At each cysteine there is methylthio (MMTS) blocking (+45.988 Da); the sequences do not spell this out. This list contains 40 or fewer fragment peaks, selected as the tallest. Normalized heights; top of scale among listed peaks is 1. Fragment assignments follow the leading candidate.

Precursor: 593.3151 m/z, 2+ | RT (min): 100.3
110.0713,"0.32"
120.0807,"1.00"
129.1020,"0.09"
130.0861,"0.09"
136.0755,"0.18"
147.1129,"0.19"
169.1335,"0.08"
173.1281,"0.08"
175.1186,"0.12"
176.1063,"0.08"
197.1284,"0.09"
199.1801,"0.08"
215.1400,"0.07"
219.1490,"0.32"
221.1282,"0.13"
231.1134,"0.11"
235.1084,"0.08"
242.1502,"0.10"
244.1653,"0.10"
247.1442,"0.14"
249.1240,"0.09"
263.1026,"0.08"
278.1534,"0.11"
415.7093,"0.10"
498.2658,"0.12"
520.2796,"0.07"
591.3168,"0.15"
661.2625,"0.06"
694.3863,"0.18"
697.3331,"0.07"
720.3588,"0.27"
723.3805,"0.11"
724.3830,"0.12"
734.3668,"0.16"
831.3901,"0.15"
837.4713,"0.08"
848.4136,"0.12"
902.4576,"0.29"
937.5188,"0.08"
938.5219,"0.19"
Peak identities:
mz,ion
147.1129,y1
278.1534,y2
520.2796,y4
591.3168,y5
720.3588,y6
848.4136,y7
129.1020,y1-H2O
130.0861,y1-NH3
831.3901,y7-NH3
415.7093,y7-H2O^2+
197.1284,a2
Peptide matches: {"[Gln->pyro-Glu]-QLLQEAEIMK": 0.99}
Calculated mass: 1184.6111 Da | Precursor error: +3.8 ppm | Matched intensity: 23% | Source protein: Melanoma inhibitory activity protein 2 (Mia2, A0A8I5ZSK4) | Observed mass: 1184.616 Da | Order taken from the database: Q1-L3, E7-I8

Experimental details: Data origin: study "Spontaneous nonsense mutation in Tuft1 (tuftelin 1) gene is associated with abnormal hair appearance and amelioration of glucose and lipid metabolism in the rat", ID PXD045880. The sample was obtained from Rattus norvegicus. Experimental condition: strain: BXH6 recombinant inbred; material: liver; genotype: Tuft1 nonsense mutant. For digestion, trypsin was used. Spectra were recorded on Orbitrap Exploris 480 using HCD fragmentation.